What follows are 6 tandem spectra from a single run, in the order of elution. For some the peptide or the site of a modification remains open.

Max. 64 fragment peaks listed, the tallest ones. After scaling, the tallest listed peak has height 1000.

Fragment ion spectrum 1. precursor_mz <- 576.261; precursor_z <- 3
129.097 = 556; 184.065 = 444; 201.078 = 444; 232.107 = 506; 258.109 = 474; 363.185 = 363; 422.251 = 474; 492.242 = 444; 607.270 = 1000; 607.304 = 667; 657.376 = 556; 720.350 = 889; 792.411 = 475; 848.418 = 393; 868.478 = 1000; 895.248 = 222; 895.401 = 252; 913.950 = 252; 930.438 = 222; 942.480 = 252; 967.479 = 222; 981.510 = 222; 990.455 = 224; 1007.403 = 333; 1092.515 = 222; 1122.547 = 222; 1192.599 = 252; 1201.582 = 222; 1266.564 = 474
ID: AEFIEC(cam)EQLDETSR 90%
Marked peaks: 492.242 -> y4 | 607.270 -> y5 | 720.350 -> y6 | 848.418 -> y7 | 1007.403 -> b8

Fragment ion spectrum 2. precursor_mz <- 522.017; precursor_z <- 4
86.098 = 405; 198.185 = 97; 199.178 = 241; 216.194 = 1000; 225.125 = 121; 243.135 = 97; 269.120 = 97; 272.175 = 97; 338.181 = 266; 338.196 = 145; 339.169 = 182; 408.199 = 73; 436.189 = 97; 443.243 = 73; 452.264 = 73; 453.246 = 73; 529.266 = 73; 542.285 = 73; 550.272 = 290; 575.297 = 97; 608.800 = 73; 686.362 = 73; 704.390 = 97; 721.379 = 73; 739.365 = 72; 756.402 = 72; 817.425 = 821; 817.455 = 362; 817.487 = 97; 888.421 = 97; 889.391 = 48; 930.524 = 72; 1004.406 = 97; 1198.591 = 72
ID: ELNLGGTAIGTGINSHPDYR 90%
Marked peaks: 86.098 -> L/I immonium | 225.125 -> b2-18 | 243.135 -> b2 | 339.169 -> b3-18 | 436.189 -> y3-17 | 453.246 -> b4-17 | 550.272 -> y4 | 608.800 -> y11^2+ | 756.402 -> b8 | 1198.591 -> y11-18

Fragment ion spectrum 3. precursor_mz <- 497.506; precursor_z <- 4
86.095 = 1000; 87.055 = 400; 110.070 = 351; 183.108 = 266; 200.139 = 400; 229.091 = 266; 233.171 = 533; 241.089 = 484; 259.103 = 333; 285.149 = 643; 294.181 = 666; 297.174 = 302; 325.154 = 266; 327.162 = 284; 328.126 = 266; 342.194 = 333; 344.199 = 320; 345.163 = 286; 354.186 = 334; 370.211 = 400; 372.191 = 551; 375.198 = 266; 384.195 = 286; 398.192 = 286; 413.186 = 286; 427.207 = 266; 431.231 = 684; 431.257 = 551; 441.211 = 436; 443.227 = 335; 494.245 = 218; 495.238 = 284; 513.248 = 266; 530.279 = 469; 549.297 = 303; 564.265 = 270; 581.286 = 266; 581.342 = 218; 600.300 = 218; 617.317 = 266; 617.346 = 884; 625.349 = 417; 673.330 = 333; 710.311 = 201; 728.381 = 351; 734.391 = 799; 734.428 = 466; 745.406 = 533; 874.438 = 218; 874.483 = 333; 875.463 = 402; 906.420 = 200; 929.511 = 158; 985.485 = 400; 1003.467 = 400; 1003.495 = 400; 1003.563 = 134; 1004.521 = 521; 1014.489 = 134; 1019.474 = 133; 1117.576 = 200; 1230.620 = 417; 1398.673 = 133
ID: SGNLASLNNLEEQSVHFK 99%
Marked peaks: 86.095 -> L/I immonium | 87.055 -> N immonium | 110.070 -> H immonium | 259.103 -> b3 | 294.181 -> y2 | 354.186 -> b4-18 | 372.191 -> b4 | 443.227 -> b5 | 617.346 -> y5 | 728.381 -> y6-17 | 745.406 -> y6 | 874.438 -> y7 | 985.485 -> y8-18 | 1003.495 -> y8 | 1230.620 -> y10

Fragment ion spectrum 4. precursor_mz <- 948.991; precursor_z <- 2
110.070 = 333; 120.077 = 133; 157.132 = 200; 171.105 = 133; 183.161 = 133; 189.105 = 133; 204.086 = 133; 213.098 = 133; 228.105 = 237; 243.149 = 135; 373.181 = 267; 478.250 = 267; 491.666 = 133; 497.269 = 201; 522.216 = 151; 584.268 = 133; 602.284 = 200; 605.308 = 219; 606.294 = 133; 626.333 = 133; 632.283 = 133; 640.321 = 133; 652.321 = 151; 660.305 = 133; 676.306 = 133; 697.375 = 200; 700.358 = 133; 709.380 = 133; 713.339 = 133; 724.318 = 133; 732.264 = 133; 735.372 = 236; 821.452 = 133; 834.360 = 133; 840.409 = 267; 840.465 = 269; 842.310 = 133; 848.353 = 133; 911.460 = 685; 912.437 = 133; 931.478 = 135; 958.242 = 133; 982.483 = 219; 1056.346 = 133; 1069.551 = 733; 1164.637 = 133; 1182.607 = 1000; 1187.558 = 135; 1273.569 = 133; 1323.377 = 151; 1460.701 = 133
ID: AAIGSDSIISAASFQETTK 90%
Marked peaks: 478.250 -> y4 | 584.268 -> b7-18 | 602.284 -> b7 | 735.372 -> y6-18 | 840.409 -> y7 | 911.460 -> y8 | 982.483 -> y9 | 1182.607 -> y11

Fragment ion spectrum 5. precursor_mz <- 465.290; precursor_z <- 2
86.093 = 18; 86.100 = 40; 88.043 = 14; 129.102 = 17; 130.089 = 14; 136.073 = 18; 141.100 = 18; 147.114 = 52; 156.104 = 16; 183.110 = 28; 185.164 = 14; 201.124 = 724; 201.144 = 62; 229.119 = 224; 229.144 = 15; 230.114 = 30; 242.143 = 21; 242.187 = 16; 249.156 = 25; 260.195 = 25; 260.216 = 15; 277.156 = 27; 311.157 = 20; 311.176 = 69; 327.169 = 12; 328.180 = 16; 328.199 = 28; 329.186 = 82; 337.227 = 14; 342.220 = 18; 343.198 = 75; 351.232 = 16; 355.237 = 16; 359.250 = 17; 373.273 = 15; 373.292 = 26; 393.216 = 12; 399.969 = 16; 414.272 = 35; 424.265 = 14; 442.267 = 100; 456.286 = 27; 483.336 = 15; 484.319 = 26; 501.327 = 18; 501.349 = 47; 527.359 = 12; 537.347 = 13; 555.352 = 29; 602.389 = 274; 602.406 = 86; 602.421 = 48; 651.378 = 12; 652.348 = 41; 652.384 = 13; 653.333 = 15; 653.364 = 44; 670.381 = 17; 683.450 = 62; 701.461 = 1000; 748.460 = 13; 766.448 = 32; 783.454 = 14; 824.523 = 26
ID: DIVTQLIK 98%
Marked peaks: 129.102 -> y1-18 | 147.114 -> y1 | 201.124 -> a2 | 229.119 -> b2 | 230.114 -> int. TQ | 242.187 -> y2-18 | 260.195 -> y2 | 342.220 -> y6-18^2+ | 343.198 -> int. TQL | 351.232 -> y6^2+ | 355.237 -> int. QLI | 442.267 -> int. IVTQ | 456.286 -> prec-18^2+ | 484.319 -> y4-17 | 501.349 -> y4 | 602.389 -> y5 | 670.381 -> b6 | 683.450 -> y6-18 | 701.461 -> y6 | 766.448 -> b7-17 | 783.454 -> b7

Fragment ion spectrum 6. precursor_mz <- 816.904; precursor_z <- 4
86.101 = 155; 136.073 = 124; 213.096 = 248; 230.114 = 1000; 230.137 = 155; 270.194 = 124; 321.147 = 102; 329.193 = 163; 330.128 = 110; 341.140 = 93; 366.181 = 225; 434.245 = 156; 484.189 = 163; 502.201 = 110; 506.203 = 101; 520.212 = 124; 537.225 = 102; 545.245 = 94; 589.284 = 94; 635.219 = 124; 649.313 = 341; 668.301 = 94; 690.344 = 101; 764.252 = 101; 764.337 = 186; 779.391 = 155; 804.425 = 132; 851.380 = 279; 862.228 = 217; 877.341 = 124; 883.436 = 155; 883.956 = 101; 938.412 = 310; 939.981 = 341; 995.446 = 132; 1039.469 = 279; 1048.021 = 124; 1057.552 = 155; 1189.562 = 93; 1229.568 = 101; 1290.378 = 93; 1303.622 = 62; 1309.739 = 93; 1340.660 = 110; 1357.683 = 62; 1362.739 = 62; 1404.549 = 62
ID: IRPQTIAAEDTLHDM(ox)GIFSITSSDSQAMGR 60%
Marked peaks: 270.194 -> b2 | 366.181 -> int. LHD | 545.245 -> y5-17 | 589.284 -> b16^3+ | 649.313 -> y6 | 764.337 -> y7 | 851.380 -> y8 | 883.436 -> b16^2+ | 938.412 -> y9 | 939.981 -> b17^2+ | 1039.469 -> y10 | 1048.021 -> b19-18^2+ | 1309.739 -> b12

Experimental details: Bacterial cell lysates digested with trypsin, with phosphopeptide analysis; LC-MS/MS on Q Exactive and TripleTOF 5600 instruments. Experimental condition: organism: Helicobacter pylori. Enzymatic digestion was performed using trypsin.